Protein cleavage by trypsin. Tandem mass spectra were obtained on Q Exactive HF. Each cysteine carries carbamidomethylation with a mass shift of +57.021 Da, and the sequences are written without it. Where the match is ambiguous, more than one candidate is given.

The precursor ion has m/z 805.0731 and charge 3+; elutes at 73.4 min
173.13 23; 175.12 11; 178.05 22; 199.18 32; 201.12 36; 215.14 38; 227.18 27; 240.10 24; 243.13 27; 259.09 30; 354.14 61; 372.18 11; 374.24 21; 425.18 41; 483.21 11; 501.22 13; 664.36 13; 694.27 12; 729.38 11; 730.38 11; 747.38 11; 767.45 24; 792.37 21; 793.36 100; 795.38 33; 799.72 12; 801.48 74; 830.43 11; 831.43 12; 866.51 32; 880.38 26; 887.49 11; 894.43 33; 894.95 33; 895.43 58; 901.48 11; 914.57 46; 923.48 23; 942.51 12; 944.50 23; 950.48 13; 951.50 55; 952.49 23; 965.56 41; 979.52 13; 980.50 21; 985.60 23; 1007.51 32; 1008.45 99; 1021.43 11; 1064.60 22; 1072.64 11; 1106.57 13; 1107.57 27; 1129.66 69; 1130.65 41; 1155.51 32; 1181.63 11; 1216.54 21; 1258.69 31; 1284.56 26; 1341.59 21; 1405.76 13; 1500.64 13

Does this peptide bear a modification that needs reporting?
Yes, it carries deamidation on Q18.

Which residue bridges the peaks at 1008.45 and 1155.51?
The difference is 147.06, which corresponds to phenylalanine (F), residue mass 147.07.

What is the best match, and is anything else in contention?
DSGRDYVSQFEGSALGKQ(deam)LNLK
How sure: 85%

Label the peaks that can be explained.
y3 = 374.24; y7 = 801.48; y8 = 914.57; y9 = 985.60; y10 = 1072.64; y11 = 1129.66; y12 = 1258.69; y13 = 1405.76; b6 = 694.27; b7 = 793.36; b8 = 880.38; b9 = 1008.45; b10 = 1155.51; b11 = 1284.56; b12 = 1341.59

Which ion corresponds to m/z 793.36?
m/z 793.36 represents b7, namely the first 7 residues (DSGRDYV), charge 1+.

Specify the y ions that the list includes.
y3, y7, y8, y9, y10, y11, y12 and y13.

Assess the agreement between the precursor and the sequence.
m/z calculated: 805.0713. Resulting error: +2.2 ppm.